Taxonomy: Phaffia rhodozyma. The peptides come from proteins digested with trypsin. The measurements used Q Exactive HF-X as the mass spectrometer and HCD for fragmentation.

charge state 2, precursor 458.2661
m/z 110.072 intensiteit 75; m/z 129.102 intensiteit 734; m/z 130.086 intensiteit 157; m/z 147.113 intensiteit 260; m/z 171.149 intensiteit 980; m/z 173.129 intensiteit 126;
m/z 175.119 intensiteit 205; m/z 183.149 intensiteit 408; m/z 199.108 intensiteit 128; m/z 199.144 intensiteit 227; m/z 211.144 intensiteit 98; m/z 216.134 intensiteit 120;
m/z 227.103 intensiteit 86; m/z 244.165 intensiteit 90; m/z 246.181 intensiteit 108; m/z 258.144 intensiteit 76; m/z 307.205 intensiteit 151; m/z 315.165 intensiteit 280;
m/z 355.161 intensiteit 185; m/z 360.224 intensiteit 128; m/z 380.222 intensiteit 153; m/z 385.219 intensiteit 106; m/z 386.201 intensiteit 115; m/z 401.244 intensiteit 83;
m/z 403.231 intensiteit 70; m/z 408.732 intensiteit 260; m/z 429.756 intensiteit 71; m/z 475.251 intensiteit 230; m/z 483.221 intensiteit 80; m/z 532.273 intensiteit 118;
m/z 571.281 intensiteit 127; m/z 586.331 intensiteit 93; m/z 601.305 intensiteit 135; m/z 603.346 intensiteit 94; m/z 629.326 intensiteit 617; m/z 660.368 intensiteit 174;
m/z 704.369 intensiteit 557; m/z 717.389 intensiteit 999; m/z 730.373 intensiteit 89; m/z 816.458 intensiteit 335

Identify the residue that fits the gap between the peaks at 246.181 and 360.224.
The gap comes to 114.043. The residue that fits is asparagine (N), residue mass 114.043.

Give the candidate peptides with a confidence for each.
VVK[GG]DNVK (almost certain, 99%)

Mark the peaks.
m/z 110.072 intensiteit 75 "?"; m/z 129.102 intensiteit 734 "y1-H2O"; m/z 130.086 intensiteit 157 "y1-NH3"; m/z 147.113 intensiteit 260 "y1"; m/z 171.149 intensiteit 980 "a2"; m/z 173.129 intensiteit 126 "?";
m/z 175.119 intensiteit 205 "?"; m/z 183.149 intensiteit 408 "?"; m/z 199.108 intensiteit 128 "?"; m/z 199.144 intensiteit 227 "b2"; m/z 211.144 intensiteit 98 "?"; m/z 216.134 intensiteit 120 "?";
m/z 227.103 intensiteit 86 "?"; m/z 244.165 intensiteit 90 "?"; m/z 246.181 intensiteit 108 "y2"; m/z 258.144 intensiteit 76 "?"; m/z 307.205 intensiteit 151 "?"; m/z 315.165 intensiteit 280 "?";
m/z 355.161 intensiteit 185 "?"; m/z 360.224 intensiteit 128 "y3"; m/z 380.222 intensiteit 153 "?"; m/z 385.219 intensiteit 106 "?"; m/z 386.201 intensiteit 115 "?"; m/z 401.244 intensiteit 83 "?";
m/z 403.231 intensiteit 70 "?"; m/z 408.732 intensiteit 260 "y6++"; m/z 429.756 intensiteit 71 "?"; m/z 475.251 intensiteit 230 "y4"; m/z 483.221 intensiteit 80 "?"; m/z 532.273 intensiteit 118 "?";
m/z 571.281 intensiteit 127 "int(VK[GG]DN)"; m/z 586.331 intensiteit 93 "?"; m/z 601.305 intensiteit 135 "?"; m/z 603.346 intensiteit 94 "?"; m/z 629.326 intensiteit 617 "?"; m/z 660.368 intensiteit 174 "?";
m/z 704.369 intensiteit 557 "?"; m/z 717.389 intensiteit 999 "y5"; m/z 730.373 intensiteit 89 "?"; m/z 816.458 intensiteit 335 "y6"
Looks chimeric with: SKKPTVTPEQQK, 3+, precursor 457.59. Ions: 216.134 [b2]; 403.231 [y3]; 532.273 [y4]; 629.326 [y5]; 730.373 [y6]